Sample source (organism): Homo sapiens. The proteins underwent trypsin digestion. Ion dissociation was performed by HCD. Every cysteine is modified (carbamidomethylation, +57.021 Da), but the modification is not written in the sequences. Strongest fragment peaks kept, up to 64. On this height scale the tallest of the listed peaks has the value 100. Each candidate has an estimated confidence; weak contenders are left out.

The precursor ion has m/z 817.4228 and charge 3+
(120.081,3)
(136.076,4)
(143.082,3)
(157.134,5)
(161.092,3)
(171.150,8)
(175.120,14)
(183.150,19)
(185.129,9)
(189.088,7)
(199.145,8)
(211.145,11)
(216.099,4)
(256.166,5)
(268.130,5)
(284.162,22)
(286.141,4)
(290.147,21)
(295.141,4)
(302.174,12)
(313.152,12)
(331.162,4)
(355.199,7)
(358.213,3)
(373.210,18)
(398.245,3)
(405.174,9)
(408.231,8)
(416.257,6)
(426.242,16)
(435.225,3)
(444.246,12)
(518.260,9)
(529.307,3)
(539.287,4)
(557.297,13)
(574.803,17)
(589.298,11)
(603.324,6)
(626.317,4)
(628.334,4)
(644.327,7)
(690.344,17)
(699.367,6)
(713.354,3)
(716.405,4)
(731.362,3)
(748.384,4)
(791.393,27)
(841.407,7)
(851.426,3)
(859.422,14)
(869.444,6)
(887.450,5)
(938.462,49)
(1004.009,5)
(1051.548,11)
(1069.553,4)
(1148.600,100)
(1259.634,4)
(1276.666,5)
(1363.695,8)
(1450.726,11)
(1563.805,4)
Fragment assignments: {"175.120": "y1+ +R", "290.147": "y2+ +D", "405.174": "y3+ +D", "518.260": "y4+ +I", "589.298": "y5+ +A", "690.344": "y6+ +T", "791.393": "y7+ +T", "938.462": "y8+ +F", "1051.548": "y9+ +I", "1148.600": "y10+ +P", "574.803": "y10++", "1276.666": "y11+ +Q", "1363.695": "y12+ +S", "1450.726": "y13+ +S", "1563.805": "y14+ +L", "1004.009": "y19++", "189.088": "b2+ +ST", "302.174": "b3+ +I", "373.210": "b4+ +A", "444.246": "b5+ +A", "887.450": "b10+", "1259.634": "y11-NH3+", "284.162": "b3-H2O+", "355.199": "b4-H2O+", "869.444": "b10-H2O+", "1069.553": "b12-H2O+", "161.092": "a2+", "143.082": "internal AA", "157.134": "internal IA-CO", "183.150": "internal PI-CO", "185.129": "internal IA", "211.145": "internal PI", "216.099": "internal SQ", "256.166": "internal IAA", "268.130": "internal PTS-H2O", "286.141": "internal PTS", "295.141": "internal SQP-H2O", "313.152": "internal SQP", "358.213": "internal PIF", "557.297": "internal PTSSAL", "120.081": "Imm-F"}
Candidates, best first:
- STIAAPTSSALSSQPIFTTAIDDR (prob. 0.99)
Molecular formula: C105H172N28O39; Mass error: +5.3 ppm; Bonds covered: 18 of 23; Protein: Eukaryotic translation initiation factor 4 gamma 3 (EIF4G3, O43432); Organism: Homo sapiens; Precursor neutral mass: 2449.247 Da; Order not fixed by the main ion series: S1-T2, P6-A10